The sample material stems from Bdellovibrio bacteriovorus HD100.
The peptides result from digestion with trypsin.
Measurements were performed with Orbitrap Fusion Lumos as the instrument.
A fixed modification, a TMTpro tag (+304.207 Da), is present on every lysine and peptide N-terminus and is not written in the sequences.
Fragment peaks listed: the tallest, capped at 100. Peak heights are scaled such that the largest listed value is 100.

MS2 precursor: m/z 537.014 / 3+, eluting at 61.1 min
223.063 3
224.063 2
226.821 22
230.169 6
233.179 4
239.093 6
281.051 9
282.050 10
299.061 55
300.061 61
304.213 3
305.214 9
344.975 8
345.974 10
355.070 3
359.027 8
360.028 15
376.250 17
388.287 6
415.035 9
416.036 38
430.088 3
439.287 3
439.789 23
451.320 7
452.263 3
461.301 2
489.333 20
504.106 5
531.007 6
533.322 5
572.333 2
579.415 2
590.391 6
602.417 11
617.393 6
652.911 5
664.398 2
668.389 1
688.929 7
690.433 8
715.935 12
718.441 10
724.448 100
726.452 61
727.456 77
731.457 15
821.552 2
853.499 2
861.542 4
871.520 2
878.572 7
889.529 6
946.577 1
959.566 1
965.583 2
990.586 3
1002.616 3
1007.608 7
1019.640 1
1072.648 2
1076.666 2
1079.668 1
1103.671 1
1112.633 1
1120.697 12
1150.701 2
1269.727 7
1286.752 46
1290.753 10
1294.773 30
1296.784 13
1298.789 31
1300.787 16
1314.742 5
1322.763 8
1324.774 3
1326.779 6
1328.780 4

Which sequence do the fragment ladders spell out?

Since the precursor at m/z 537.014 has charge 3+, its neutral mass is 1608.020 Da.

Start at 19.018 (water plus a proton) and follow the y series from the C-terminus:
y? 821.552: +802.534 = a stretch that the mass alone does not identify
y? 878.572: +57.020 = G
y? 1007.608: +129.036 = E
y? 1120.697: +113.089 = L/I
MH+ - last y ion: 488.33 = a mass that would fit A + L/I, after taking off the terminal +304.21

Starting from a proton (1.007), the b series reads from the N-terminus:
b1 376.250: +375.243 = A with the terminal +304.21
b2 489.333: +113.083 = L/I
b3 602.417: +113.084 = L/I
b4 731.457: +129.040 = E
b6 889.529: +158.072 = a mass that would fit A + S, or G + T
b7 1002.616: +113.087 = L/I
Step from the last b ion to MH+ less water: 588.40 = a mass that would fit K(+304.21) + R

Joining the ladders at b 889.529 and y 821.552: 101.05 = T

Putting the steps together: ALLEGTL[588.40 Da]. This is not a full sequence. L stands for leucine or isoleucine, which have the same mass.

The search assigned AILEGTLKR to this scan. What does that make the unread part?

Gap 588.40 -> K(+304.21)R (588.403)
The peptide's calculated mass is 1608.022 Da.

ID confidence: 99%
Annotation: 304.213 y2^2+ | 305.214 tag ion | 376.250 b1 | 439.789 y5^2+ | 489.333 b2 | 531.007 prec-H2O^3+ | 590.391 y2-NH3 | 602.417 b3 | 617.393 y8^2+ | 731.457 b4 | 821.552 y4 | 861.542 y5-NH3 | 871.520 b6-H2O | 878.572 y5 | 889.529 b6 | 990.586 y6-NH3 | 1002.616 b7 | 1007.608 y6 | 1103.671 y7-NH3 | 1120.697 y7